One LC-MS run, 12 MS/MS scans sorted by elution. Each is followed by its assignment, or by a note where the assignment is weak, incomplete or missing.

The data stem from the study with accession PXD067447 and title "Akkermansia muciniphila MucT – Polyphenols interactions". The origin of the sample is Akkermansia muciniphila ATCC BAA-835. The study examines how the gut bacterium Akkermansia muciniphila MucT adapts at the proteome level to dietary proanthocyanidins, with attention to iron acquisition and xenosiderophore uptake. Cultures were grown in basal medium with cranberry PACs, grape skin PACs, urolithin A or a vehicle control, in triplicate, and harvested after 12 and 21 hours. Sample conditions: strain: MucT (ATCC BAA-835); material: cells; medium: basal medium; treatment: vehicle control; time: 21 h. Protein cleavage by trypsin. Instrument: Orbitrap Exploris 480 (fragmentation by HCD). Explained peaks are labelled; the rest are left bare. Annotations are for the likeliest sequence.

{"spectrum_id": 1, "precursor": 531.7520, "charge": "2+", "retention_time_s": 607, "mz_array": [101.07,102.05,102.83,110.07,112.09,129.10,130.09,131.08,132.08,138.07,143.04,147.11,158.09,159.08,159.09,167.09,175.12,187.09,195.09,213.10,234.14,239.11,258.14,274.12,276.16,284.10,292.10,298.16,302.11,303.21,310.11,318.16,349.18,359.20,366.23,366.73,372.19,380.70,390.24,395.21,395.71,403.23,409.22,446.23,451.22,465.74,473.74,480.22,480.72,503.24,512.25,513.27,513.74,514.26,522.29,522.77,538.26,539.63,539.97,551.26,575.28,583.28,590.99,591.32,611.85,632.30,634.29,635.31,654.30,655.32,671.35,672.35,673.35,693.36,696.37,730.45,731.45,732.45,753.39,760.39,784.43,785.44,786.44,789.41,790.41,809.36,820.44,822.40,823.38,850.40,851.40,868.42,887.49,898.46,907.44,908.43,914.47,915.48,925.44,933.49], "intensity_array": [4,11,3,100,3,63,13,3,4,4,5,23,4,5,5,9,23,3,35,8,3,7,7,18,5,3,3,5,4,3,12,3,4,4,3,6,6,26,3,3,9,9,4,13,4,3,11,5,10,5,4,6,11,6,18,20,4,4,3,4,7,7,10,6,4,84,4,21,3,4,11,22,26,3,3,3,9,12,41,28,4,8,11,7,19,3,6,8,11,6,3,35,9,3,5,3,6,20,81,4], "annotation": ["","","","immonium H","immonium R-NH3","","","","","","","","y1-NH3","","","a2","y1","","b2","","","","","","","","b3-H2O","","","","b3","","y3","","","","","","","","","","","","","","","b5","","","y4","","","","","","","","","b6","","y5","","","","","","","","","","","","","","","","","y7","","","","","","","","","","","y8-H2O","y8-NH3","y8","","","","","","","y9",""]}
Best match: HGN[Deamidated]GLAYSSR
Est. probability: 0.99
Precursor mass error: +0.4 ppm | Intensity explained: 33% | Bonds covered: 7 of 9 | Residues whose order the peaks leave open: G4-L5

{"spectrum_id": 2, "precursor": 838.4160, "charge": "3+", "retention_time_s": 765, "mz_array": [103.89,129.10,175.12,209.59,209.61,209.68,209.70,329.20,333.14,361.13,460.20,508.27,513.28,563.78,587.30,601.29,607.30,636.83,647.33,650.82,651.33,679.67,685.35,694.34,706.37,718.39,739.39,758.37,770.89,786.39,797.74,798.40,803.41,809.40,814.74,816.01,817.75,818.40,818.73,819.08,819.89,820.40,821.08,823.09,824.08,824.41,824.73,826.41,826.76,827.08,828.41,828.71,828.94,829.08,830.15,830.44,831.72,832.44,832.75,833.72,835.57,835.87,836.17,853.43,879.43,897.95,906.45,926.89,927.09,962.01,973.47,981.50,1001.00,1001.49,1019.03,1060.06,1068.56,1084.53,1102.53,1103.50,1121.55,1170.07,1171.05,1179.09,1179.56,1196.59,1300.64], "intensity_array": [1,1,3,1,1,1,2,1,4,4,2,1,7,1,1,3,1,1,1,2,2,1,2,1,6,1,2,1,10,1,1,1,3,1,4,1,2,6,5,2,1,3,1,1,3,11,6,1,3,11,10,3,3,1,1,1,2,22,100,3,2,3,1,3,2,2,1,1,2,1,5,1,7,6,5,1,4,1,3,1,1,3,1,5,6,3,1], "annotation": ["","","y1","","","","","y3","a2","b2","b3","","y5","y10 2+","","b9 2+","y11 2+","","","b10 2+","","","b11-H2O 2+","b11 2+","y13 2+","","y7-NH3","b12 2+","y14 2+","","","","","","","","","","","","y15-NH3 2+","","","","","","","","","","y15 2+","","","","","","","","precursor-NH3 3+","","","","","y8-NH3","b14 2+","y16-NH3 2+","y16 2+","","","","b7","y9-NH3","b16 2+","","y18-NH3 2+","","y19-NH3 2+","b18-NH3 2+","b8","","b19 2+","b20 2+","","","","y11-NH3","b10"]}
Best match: C[Propionamide]WVNKRDEVVSQQNSRPSGPR
Est. probability: 0.70

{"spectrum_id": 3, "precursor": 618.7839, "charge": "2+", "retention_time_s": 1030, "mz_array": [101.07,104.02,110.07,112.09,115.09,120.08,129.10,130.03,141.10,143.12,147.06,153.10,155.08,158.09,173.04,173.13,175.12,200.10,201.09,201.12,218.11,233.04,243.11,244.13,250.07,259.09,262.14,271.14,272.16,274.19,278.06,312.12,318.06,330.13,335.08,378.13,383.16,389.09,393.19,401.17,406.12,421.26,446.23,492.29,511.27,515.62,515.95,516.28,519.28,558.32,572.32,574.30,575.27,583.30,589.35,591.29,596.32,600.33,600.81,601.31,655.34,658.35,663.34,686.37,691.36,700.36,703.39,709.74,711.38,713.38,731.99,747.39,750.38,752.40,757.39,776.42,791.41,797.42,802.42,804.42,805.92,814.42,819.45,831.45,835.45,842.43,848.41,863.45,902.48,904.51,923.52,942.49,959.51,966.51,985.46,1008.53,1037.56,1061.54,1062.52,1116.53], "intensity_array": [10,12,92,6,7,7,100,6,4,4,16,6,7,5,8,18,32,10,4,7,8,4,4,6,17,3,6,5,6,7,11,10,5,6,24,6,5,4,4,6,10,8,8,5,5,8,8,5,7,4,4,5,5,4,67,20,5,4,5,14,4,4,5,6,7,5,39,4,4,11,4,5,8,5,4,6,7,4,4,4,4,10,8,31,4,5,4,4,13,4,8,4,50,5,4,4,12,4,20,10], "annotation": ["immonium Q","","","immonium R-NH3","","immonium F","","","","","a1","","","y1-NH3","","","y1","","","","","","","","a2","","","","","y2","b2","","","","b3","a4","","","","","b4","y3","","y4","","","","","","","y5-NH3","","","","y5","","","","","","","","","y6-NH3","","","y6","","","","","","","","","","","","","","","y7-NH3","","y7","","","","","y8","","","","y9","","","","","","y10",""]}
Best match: C[Propionamide]CGAQNPAFVR
Est. probability: 0.75

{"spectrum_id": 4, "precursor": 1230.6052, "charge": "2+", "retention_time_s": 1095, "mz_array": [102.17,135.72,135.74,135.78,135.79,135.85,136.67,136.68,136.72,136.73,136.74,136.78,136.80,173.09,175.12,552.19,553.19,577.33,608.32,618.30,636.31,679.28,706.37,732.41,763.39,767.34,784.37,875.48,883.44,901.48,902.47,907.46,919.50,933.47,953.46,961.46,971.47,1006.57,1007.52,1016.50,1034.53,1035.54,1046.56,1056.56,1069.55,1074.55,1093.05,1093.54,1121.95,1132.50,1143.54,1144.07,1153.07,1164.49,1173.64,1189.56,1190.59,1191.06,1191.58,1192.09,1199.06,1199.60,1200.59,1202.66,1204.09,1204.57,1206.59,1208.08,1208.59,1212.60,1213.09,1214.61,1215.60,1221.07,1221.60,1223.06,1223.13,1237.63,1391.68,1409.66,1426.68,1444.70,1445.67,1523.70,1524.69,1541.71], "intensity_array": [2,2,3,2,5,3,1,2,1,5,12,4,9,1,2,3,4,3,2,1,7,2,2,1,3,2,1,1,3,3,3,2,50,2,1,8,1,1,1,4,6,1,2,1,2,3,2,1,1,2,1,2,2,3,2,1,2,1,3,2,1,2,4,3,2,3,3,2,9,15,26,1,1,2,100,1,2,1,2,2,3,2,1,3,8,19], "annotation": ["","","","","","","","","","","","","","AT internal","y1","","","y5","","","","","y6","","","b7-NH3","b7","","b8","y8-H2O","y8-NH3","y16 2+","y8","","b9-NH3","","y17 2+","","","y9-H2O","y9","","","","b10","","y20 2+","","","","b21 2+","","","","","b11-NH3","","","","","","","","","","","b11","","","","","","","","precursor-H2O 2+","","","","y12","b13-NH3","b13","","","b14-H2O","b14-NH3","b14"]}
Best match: QFATAQHVSVHGYN[Deamidated]GRETLTSR
Est. probability: 0.99
Precursor mass error: +0.7 ppm | Intensity explained: 54% | Bonds covered: 12 of 21 | Residues whose order the peaks leave open: Q1-F2, A3-A5, S9-V10, G12-Y13, G15-R16, T18-S21

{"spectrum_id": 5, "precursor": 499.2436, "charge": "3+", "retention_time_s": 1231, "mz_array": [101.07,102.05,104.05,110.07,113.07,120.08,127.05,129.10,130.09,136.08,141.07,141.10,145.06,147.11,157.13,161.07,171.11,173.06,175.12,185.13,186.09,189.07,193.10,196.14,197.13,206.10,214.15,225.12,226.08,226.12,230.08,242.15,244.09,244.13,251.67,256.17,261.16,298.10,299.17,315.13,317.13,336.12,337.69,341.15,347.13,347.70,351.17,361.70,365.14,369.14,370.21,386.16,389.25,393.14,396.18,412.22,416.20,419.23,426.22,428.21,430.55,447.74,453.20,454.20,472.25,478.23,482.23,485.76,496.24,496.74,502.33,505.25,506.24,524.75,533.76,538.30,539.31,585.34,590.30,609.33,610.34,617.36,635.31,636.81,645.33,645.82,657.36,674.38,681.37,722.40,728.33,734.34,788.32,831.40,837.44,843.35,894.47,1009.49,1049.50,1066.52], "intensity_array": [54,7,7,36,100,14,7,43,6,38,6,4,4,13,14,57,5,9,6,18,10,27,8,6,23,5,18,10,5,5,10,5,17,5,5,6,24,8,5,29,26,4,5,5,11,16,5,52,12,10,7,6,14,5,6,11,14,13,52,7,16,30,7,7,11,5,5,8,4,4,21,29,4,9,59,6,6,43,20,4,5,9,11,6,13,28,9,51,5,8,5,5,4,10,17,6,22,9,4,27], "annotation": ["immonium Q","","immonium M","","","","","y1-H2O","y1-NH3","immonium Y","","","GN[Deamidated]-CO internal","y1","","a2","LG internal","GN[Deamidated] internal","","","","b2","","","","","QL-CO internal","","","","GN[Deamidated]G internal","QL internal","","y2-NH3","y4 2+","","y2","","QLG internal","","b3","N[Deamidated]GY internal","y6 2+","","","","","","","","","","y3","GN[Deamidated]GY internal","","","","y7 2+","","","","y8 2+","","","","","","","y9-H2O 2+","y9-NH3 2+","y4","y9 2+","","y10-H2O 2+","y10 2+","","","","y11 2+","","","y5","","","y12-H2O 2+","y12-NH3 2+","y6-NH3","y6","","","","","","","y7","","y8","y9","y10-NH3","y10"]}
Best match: GMQLGN[Deamidated]GYGDLKNK
Est. probability: 0.99
Precursor mass error: -3.1 ppm | Intensity explained: 51% | Bonds covered: 12 of 13 | Residues whose order the peaks leave open: G1-M2

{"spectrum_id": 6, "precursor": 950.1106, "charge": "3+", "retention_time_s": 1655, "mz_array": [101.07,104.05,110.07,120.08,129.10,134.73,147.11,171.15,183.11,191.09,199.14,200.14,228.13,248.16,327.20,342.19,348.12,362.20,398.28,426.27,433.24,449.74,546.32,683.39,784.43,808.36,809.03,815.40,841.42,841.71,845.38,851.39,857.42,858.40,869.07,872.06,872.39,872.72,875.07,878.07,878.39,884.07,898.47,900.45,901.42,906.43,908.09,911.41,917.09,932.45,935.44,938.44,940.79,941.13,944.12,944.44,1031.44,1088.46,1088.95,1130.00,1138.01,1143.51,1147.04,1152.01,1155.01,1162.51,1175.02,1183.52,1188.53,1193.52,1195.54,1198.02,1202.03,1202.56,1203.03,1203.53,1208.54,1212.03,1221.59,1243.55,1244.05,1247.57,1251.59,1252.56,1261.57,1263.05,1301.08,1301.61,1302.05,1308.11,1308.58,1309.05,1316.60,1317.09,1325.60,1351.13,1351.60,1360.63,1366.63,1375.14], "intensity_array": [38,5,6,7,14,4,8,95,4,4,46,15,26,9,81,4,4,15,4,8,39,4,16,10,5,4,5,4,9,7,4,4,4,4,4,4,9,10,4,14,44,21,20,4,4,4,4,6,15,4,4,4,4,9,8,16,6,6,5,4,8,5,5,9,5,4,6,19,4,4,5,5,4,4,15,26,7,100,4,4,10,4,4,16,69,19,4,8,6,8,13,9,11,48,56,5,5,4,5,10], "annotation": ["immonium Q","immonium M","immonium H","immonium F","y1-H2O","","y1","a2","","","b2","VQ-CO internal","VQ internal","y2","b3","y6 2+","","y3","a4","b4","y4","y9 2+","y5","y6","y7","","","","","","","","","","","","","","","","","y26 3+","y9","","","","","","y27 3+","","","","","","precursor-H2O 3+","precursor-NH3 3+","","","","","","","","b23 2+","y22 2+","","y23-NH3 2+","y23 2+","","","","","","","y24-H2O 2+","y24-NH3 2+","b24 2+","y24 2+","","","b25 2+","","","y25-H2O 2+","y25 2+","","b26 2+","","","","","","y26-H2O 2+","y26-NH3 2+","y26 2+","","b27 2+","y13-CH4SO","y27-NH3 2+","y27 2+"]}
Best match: VVQVGGCRDGLDGVS[Dehydrated]M[Oxidation]EFCGGTHIANTK
Est. probability: 0.30
Next best: VVQVGGCRD[Dehydrated]GLDGVSM[Oxidation]EFCGGTHIANTK (0.20); VVQVGGCRDGLD[Dehydrated]GVSM[Oxidation]EFCGGTHIANTK (0.15); VVQVGGCRDGLDGVSM[Oxidation]E[Dehydrated]FCGGTHIANTK (0.15)
Same sequence; the site is what is uncertain.

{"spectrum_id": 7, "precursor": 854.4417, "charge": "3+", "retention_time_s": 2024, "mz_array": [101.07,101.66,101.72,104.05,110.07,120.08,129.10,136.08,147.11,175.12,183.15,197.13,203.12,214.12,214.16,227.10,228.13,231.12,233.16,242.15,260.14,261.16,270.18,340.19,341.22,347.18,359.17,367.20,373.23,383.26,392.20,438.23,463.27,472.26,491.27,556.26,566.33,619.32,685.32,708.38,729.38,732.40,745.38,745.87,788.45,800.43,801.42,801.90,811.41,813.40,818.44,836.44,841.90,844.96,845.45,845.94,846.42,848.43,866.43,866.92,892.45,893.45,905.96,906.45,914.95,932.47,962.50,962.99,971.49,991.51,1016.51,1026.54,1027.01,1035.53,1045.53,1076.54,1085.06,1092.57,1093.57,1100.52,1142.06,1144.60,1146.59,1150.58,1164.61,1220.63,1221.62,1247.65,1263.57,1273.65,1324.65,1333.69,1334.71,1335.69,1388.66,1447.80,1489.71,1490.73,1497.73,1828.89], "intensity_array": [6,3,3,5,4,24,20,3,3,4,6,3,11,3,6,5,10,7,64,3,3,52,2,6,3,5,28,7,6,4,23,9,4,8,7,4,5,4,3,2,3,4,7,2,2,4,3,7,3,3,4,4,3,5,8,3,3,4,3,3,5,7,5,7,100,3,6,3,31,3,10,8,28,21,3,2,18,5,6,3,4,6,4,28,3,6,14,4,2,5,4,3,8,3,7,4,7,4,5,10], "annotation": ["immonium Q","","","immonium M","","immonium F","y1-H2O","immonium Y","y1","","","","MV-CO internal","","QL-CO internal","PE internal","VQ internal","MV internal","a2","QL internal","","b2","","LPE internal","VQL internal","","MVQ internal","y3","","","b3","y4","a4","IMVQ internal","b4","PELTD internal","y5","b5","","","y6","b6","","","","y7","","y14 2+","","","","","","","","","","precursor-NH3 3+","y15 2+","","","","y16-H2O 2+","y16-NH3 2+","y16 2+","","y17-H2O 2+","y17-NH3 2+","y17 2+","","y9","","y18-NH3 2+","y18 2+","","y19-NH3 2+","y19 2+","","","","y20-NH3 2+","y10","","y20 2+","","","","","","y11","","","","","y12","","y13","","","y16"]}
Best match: FIMVQLPELTDEKSEAYKAGYK as its M+1 isotope
Est. probability: 0.99
Intensity explained: 75% | Bonds covered: 18 of 21 | Residues whose order the peaks leave open: F1-I2, S14-E15, G20-Y21

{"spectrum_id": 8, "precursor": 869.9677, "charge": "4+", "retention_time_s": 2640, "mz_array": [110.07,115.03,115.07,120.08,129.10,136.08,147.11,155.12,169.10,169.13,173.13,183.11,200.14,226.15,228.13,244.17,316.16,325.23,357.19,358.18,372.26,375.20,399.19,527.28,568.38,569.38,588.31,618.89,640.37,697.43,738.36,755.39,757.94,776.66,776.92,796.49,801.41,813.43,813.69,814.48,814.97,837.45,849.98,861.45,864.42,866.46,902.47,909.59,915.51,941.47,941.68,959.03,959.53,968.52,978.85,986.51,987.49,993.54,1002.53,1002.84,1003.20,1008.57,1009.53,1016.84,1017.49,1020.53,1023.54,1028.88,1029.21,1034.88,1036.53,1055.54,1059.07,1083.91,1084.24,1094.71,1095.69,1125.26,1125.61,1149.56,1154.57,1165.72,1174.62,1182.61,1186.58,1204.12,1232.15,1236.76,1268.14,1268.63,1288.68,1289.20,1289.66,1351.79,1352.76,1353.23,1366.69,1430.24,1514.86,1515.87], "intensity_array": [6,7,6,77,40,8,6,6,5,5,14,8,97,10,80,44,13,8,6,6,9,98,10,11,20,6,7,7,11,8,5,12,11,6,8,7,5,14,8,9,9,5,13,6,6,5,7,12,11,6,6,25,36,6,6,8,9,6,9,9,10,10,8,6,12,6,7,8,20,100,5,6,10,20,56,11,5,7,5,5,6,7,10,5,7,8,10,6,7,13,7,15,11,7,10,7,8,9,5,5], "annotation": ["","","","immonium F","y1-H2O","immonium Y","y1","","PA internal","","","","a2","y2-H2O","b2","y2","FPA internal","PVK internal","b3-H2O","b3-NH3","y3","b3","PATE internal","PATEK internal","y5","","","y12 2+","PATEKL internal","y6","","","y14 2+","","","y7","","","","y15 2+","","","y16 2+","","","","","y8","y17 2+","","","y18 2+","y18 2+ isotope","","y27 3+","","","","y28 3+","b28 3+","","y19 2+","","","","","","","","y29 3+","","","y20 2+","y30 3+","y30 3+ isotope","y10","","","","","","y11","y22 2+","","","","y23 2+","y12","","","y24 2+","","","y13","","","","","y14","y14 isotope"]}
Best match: NLFPATEKLDGC[Propionamide]TVSMALYDAAGKLVEPVKPK
Est. probability: 0.40

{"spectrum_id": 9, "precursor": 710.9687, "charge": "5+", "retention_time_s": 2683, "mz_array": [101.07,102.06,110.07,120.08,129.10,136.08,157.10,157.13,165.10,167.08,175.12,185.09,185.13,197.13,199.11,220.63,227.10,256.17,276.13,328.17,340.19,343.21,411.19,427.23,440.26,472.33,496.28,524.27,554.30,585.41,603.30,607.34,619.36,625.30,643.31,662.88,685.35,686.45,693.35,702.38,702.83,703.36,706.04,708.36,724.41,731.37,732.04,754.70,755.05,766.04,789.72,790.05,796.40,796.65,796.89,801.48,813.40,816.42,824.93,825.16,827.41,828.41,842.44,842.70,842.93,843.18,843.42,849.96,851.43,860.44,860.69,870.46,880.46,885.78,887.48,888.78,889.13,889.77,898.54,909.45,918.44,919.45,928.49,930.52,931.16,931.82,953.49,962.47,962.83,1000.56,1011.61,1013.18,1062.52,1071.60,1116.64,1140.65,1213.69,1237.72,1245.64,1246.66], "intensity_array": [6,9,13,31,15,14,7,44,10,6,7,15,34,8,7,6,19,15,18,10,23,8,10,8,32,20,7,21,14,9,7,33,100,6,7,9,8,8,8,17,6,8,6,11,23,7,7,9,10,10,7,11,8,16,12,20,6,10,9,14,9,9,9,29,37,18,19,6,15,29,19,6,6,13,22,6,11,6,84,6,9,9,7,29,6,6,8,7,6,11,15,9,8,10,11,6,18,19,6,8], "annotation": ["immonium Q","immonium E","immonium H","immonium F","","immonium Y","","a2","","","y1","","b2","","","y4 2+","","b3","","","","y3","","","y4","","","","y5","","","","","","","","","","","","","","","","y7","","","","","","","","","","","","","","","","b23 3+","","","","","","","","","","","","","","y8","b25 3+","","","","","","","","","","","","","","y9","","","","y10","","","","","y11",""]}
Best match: LAALFDEHGALDRLQGFVSGHAC[Propionamide]ALYGLNPPAR
Est. probability: 0.30

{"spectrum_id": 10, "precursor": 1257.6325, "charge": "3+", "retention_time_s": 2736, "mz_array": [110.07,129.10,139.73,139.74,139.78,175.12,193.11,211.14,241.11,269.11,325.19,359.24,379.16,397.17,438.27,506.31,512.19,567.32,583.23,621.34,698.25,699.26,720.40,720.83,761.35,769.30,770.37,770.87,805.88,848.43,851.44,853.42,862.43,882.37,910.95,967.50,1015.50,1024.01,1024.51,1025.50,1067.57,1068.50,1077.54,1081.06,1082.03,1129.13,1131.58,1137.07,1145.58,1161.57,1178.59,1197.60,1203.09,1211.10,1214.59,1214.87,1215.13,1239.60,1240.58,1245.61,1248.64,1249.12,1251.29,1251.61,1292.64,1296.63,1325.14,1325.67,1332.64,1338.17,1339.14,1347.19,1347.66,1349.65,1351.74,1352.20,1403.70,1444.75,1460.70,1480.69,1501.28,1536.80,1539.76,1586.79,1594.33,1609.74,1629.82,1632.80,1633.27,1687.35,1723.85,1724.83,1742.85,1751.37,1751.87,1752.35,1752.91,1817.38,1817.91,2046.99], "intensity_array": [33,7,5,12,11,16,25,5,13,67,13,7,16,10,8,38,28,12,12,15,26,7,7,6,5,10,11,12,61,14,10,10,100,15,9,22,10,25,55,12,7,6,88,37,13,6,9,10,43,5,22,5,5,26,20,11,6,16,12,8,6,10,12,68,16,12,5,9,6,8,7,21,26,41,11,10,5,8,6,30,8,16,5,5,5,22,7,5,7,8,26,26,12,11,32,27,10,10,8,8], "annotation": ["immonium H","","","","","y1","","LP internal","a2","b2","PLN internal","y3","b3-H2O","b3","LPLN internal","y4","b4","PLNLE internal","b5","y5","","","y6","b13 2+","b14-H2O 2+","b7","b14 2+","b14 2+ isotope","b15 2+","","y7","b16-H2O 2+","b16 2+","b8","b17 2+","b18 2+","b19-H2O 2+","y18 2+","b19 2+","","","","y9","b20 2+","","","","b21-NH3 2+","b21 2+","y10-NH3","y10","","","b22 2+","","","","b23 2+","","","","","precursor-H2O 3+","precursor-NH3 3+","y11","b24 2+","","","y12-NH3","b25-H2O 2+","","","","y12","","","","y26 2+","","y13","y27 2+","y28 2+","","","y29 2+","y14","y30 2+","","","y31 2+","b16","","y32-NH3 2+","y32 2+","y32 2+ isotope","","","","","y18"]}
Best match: HMQDADALSVRESVALPLNLEMGNTPEMVDFALR as its M+1 isotope
Est. probability: 0.90
Intensity explained: 74% | Bonds covered: 26 of 33 | Residues whose order the peaks leave open: H1-M2, S9-S13, P26-E27, A32-L33

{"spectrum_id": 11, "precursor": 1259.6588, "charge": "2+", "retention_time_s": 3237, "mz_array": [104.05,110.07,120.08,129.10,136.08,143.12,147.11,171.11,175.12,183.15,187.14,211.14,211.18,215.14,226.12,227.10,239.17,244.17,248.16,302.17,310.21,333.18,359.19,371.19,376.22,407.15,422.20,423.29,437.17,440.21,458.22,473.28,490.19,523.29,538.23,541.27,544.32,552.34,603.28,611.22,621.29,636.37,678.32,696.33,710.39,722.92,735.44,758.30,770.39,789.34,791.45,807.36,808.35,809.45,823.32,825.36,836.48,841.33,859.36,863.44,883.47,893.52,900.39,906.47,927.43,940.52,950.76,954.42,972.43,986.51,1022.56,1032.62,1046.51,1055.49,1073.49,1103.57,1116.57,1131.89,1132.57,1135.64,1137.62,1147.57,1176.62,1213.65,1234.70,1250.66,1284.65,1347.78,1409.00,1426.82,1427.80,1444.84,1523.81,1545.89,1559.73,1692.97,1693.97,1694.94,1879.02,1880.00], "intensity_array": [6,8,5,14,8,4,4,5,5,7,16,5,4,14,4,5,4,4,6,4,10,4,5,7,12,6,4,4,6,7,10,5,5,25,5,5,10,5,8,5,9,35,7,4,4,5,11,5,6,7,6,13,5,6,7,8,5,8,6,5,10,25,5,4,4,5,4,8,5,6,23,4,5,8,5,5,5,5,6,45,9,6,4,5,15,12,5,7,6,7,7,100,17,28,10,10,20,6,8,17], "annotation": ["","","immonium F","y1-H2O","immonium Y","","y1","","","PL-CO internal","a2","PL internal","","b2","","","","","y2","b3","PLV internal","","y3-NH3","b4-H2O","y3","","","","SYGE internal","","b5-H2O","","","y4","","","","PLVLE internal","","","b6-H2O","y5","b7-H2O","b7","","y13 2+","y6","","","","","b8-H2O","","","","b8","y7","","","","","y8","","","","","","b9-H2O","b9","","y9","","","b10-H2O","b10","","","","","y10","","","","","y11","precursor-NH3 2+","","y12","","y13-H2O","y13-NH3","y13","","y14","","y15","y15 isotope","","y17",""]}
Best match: TISSSYGEFTPLVLEGTVLFQTK as its M+1 isotope
Est. probability: 0.99
Intensity explained: 64% | Bonds covered: 19 of 22 | Residues whose order the peaks leave open: T1-I2, S4-Y6

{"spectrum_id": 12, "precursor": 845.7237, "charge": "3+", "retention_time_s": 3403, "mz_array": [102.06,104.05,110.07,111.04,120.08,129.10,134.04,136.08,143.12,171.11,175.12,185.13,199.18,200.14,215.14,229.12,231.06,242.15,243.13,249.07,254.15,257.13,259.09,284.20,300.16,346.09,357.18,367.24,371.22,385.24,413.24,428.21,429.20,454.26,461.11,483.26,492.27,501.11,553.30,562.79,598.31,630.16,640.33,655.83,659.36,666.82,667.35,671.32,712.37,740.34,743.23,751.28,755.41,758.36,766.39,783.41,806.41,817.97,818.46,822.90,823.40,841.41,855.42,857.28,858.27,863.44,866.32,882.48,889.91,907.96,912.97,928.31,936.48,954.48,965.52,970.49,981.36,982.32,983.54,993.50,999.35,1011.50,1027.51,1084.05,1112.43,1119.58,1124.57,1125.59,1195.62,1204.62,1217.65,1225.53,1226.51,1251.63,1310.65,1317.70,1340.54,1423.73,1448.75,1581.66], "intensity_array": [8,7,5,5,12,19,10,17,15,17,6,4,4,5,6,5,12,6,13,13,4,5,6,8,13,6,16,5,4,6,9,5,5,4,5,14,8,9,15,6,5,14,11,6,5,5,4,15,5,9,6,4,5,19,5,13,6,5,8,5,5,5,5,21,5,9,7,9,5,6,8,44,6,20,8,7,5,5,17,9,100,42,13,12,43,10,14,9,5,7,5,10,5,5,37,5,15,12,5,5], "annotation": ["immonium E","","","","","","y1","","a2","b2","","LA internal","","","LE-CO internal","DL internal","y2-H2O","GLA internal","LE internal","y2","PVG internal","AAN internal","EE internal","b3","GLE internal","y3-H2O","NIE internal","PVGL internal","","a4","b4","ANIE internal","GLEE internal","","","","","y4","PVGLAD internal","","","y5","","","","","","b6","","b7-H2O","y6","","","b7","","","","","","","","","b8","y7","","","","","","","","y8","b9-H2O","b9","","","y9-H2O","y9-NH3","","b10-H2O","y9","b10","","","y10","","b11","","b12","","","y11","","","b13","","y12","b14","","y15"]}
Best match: LGLEEESPVGLADLIAANIEDDDD, carrying a sodium ion in place of a proton (+21.982 Da) at an undetermined site
Est. probability: 0.90